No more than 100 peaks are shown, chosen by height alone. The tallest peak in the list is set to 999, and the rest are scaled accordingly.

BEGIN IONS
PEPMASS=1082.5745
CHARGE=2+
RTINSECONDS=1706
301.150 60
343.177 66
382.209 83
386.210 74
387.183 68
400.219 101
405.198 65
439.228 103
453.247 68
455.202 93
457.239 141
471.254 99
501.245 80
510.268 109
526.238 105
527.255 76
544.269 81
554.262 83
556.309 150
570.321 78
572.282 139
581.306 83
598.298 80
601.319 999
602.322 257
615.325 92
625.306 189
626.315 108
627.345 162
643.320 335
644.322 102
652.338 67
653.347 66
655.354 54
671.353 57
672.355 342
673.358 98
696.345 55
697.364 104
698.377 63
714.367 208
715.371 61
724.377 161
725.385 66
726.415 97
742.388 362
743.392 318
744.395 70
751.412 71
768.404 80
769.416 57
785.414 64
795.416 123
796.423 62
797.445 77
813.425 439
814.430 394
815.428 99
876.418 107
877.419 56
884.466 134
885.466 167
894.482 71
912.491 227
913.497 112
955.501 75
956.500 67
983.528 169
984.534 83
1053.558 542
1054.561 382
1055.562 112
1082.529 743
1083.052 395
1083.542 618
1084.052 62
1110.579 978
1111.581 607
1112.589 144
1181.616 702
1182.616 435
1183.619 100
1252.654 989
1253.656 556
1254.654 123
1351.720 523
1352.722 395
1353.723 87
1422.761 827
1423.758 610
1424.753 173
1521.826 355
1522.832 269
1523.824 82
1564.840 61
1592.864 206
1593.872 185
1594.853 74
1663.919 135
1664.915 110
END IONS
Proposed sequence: WGVSAAAVAVAAGPAAAAAPVEEK
Probability: 0.75
Close rivals: GWVSAAAVAVAAGPAAAAAPVEEK, 0.20
Peak annotations (top candidate): 405.198 -> y3 | 601.319 -> y5 | 672.355 -> y6 | 885.466 -> y9 | 1053.558 -> y11 | 1110.579 -> y12 | 1181.616 -> y13 | 1252.654 -> y14 | 1351.720 -> y15 | 1422.761 -> y16 | 1521.826 -> y17 | 1592.864 -> y18 | 343.177 -> b3 | 501.245 -> b5 | 572.282 -> b6 | 643.320 -> b7 | 742.388 -> b8 | 813.425 -> b9 | 912.491 -> b10 | 983.528 -> b11 | 625.306 -> b7-18 | 724.377 -> b8-18 | 795.416 -> b9-18 | 894.482 -> b10-18 | 615.325 -> a7 | 301.150 -> internal SAAA | 382.209 -> internal PAAAA | 453.247 -> internal PAAAAA | 602.322 -> y5 iso1 | 626.315 -> b7-18 iso1 | 644.322 -> b7 iso1 | 673.358 -> y6 iso1 | 725.385 -> b8-18 iso1 | 743.392 -> b8 iso1 | 744.395 -> b8 iso2 | 796.423 -> b9-18 iso1 | 814.430 -> b9 iso1 | 815.428 -> b9 iso2 | 913.497 -> b10 iso1 | 984.534 -> b11 iso1 | 1054.561 -> y11 iso1 | 1055.562 -> y11 iso2 | 1111.581 -> y12 iso1 | 1112.589 -> y12 iso2 | 1182.616 -> y13 iso1 | 1183.619 -> y13 iso2 | 1253.656 -> y14 iso1 | 1254.654 -> y14 iso2 | 1352.722 -> y15 iso1 | 1353.723 -> y15 iso2 | 1423.758 -> y16 iso1 | 1424.753 -> y16 iso2 | 1522.832 -> y17 iso1 | 1523.824 -> y17 iso2 | 1593.872 -> y18 iso1

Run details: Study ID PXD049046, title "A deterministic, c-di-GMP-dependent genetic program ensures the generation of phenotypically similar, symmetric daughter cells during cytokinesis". The biological source of the sample is Myxococcus xanthus. Conditions of this sample: material: cells; treatment: biotin 100 µM and cephalexin 35 µg/ml; time: 4 h; medium: 1% CTT liquid medium; extract: streptavidin enrichment of biotinylated proteins, on-bead tryptic digest. The peptides result from digestion with trypsin. Spectra were acquired by HCD fragmentation; the instrument was Orbitrap Exploris 480.